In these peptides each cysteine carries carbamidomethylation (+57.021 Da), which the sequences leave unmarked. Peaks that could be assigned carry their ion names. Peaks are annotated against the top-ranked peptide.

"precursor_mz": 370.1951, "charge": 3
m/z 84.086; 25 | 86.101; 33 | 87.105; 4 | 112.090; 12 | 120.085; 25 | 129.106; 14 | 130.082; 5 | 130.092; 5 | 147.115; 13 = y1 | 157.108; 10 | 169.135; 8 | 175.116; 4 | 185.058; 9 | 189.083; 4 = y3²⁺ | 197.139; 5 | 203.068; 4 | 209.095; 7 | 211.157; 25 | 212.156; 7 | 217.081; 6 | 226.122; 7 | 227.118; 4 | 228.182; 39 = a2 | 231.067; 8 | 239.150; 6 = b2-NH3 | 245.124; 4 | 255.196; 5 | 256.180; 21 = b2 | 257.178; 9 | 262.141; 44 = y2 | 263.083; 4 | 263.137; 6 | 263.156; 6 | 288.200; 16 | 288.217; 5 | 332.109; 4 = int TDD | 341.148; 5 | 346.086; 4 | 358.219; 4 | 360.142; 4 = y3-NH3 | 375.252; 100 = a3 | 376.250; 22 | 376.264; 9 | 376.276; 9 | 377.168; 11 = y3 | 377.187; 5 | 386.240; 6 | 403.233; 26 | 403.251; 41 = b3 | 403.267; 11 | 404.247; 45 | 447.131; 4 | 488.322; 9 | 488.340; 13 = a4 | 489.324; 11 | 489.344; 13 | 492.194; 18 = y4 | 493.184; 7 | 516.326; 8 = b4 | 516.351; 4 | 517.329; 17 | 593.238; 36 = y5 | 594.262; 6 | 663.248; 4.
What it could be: {"RVFITDDDK": "99%"}
Elemental formula: C48H77N13O17 | Monoisotopic mass: 1107.5560 Da | Error: +6.7 ppm | Share of listed intensity explained: 42% | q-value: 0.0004 | Species: Helicobacter pylori | Precursor neutral mass: 1107.563 Da | Order not fixed by the main ion series: R1-V2

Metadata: Recorded for this sample: organism: Helicobacter pylori. The protein sample was treated with trypsin for digestion.